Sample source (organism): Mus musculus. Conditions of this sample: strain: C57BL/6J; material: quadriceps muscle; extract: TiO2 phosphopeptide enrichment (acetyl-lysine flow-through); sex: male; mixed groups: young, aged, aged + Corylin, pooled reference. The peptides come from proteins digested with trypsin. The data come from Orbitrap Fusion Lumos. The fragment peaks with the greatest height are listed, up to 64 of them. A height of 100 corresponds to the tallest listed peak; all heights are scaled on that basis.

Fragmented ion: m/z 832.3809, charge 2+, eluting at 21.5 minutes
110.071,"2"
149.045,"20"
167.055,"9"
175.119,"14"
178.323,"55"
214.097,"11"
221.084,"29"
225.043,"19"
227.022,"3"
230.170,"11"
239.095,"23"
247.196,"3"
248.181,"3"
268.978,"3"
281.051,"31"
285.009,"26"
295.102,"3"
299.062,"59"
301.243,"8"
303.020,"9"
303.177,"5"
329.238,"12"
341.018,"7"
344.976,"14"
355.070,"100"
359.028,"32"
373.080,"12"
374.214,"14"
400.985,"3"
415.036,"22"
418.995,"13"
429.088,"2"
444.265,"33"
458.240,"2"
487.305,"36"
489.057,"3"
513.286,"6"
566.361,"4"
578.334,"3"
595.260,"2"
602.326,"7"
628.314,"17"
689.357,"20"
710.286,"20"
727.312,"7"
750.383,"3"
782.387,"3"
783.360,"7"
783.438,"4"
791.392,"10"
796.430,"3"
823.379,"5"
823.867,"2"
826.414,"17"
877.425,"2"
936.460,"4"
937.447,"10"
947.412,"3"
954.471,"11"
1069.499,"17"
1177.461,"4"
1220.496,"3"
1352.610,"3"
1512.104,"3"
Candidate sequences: {"[+229.1629]-VDC[+47.9847]DQHSDIAQR": "highly likely"}
Chemical formula: C62[13C]4H107N20[15N]O27S
Monoisotopic mass: 1662.7471 Da
Backbone bonds with an ion: 11 of 11
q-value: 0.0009
From protein: Endoplasmic reticulum resident protein 44 (Erp44, Q9D1Q6)
Protein positions: 90-101
Organism: Mus musculus
Measured neutral mass: 1662.747 Da
Identified fragments: 444.265 b2; 710.286 b4; 689.357 y6; 826.414 y7; 1069.499 y9; 374.214 y3; 175.119 y1; 329.238 b1; 230.170 intact tag; 954.471 y8; 937.447 y8-NH3; 301.243 a1; 602.326 y5; 823.379 prec-H2O 2+; 303.177 y2; 936.460 y8-H2O; 1177.461 b8; 1220.496 y10; 595.260 b3; 823.867 prec-NH3 2+; 110.071 immonium H